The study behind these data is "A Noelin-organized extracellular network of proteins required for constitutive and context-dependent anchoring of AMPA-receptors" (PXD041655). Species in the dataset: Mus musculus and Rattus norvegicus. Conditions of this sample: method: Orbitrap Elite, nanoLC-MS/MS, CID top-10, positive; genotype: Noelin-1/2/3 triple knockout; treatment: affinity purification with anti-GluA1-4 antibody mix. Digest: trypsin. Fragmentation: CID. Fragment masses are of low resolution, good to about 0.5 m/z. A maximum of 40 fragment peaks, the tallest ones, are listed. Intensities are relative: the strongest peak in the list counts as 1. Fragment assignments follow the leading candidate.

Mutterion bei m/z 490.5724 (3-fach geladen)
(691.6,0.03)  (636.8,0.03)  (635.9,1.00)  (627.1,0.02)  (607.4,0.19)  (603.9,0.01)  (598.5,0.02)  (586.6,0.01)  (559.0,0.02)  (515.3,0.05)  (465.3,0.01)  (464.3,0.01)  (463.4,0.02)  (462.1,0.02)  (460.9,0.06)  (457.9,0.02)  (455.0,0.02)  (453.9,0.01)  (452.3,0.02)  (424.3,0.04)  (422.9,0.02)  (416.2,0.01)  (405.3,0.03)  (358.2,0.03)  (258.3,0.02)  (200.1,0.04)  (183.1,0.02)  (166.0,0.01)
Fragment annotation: y6^2 = 358.2, y10^2 = 559.0, y11^2 = 607.4, y12^2 = 635.9, b2 = 200.1
First choice: AQGPSGQEAESPRR
Reliability: confident, 99%
PTMs: none | Elemental formula: C58H96N22O23 | Calculated mass: 1468.7019 Da | Precursor error: -4.4 ppm | Explained intensity: 72% | Bond coverage: 4 of 13 | From protein: Protein bassoon (Bsn, O88737) | Position in protein: 111-124 | Species: Mus musculus